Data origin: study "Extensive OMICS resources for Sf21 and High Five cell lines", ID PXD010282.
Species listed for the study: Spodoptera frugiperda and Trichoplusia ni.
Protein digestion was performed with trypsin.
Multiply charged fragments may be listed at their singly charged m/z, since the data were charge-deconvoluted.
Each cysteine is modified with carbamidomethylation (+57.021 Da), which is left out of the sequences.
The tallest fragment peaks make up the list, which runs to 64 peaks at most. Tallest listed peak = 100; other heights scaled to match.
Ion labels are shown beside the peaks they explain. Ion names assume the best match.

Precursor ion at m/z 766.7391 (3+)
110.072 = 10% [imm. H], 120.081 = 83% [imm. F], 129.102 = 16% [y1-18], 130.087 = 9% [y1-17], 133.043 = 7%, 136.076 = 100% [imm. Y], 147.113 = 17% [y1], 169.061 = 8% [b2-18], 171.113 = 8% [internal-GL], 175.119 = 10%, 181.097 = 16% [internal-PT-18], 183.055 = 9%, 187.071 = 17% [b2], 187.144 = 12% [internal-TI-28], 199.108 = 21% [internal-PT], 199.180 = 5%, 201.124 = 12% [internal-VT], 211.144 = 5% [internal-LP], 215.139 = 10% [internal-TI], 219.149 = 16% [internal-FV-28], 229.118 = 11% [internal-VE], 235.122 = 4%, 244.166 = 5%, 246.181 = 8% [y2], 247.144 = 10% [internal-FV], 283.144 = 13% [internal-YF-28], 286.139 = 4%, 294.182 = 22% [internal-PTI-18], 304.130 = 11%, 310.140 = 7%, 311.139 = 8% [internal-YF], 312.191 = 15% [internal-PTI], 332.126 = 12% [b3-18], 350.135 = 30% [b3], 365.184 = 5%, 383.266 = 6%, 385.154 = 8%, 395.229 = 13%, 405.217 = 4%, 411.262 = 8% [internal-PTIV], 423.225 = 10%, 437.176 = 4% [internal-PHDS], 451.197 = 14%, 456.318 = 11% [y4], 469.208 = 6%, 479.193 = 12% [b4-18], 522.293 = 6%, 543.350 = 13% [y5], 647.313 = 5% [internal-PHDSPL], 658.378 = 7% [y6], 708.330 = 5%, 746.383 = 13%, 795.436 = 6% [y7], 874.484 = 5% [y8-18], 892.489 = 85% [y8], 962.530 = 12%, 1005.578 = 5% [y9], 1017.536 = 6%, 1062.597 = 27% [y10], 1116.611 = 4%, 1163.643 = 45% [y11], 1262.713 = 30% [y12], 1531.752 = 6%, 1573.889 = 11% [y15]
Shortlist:
#1 EGYFVEPTIVTGLPHDSPLVK - 99%
Modified residues: none; Calculated mass: 2297.1943 Da; Precursor mass error: +0.5 ppm; Explained intensity: 81%; Backbone bonds with an ion: 14 of 20; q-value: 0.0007; Measured neutral mass: 2297.195 Da; Order not shown by the fragments: E1-G2, F4-E6, P7-I9, P18-L19